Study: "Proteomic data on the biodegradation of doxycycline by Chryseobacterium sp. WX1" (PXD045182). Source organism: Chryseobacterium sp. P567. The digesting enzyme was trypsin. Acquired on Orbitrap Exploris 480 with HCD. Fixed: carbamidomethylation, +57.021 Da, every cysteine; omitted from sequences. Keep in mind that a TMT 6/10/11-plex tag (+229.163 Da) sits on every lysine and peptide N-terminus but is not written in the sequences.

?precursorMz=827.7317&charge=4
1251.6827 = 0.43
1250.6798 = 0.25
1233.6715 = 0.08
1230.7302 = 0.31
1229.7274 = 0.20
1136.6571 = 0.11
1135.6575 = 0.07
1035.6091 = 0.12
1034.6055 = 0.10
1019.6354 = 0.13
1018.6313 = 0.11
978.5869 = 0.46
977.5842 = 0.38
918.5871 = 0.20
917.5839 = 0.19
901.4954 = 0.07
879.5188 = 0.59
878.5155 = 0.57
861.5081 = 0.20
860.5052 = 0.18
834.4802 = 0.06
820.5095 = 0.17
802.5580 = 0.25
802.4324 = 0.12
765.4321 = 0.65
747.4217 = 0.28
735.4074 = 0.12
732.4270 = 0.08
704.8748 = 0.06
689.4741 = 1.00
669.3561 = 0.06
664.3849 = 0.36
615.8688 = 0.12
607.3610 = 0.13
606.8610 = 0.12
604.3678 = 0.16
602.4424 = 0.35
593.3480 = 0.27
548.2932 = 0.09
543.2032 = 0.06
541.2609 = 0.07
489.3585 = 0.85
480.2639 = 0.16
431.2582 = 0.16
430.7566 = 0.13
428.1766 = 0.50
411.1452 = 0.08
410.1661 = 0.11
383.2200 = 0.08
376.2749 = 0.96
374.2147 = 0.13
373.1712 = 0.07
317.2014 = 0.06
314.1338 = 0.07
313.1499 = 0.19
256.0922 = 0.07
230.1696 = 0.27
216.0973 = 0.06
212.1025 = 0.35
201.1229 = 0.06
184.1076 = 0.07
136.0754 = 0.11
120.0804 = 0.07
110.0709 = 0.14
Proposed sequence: GGMIVDVHGIEAFLPGSQIDVKPIK
Certainty: high, 85%
Runners-up: none in contention
Mods: only the fixed ones
Elemental formula: C143[13C]12H254N33[15N]3O40S
Calculated monoisotopic mass: 3306.8982 Da
Intensity explained: 23%
Bond coverage: 8 of 24
Residues the ladder does not order: G1-D6, H8-G9, I10-E11, F13-L14, P15-P23
Fragment matches:
immonium H	110.07
immonium F	120.08
cleaved tag	230.17
y1	376.27
y2	489.36
b9²⁺	548.29
b11²⁺	669.36
b12²⁺	704.87
b6	802.43
y11²⁺	820.51
b7	901.50
y14-NH3²⁺	977.58